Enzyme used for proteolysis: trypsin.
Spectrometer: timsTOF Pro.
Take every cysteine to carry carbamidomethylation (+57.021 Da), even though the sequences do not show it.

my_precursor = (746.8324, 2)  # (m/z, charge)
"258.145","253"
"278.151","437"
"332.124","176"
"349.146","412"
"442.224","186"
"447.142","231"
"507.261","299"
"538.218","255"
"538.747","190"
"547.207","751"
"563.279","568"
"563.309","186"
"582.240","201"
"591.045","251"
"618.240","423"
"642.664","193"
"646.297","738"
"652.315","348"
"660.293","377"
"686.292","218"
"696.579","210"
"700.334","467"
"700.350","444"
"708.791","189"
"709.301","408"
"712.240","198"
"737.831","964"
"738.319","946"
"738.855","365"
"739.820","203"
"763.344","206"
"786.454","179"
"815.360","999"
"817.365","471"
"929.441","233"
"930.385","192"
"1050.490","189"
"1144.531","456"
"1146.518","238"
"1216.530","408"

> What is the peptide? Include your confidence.
SNFDTIDHGEVMK, 99%

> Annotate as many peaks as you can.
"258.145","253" none
"278.151","437" y2
"332.124","176" b3-NH3
"349.146","412" b3
"442.224","186" none
"447.142","231" b4-NH3
"507.261","299" none
"538.218","255" none
"538.747","190" none
"547.207","751" b5-H2O
"563.279","568" y5
"563.309","186" none
"582.240","201" none
"591.045","251" none
"618.240","423" none
"642.664","193" none
"646.297","738" y11++
"652.315","348" none
"660.293","377" b6-H2O
"686.292","218" none
"696.579","210" none
"700.334","467" none
"700.350","444" y6
"708.791","189" none
"709.301","408" none
"712.240","198" none
"737.831","964" prec-H2O++
"738.319","946" prec-NH3++
"738.855","365" none
"739.820","203" none
"763.344","206" none
"786.454","179" none
"815.360","999" y7
"817.365","471" none
"929.441","233" none
"930.385","192" b8
"1050.490","189" none
"1144.531","456" y10
"1146.518","238" none
"1216.530","408" none

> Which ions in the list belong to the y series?
y2, y5, y6, y7, y10 and y11.

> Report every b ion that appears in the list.
b3 and b8.

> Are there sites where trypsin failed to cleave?
No site was missed.

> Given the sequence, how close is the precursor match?
The expected m/z is 746.8405, making the error -10.8 ppm.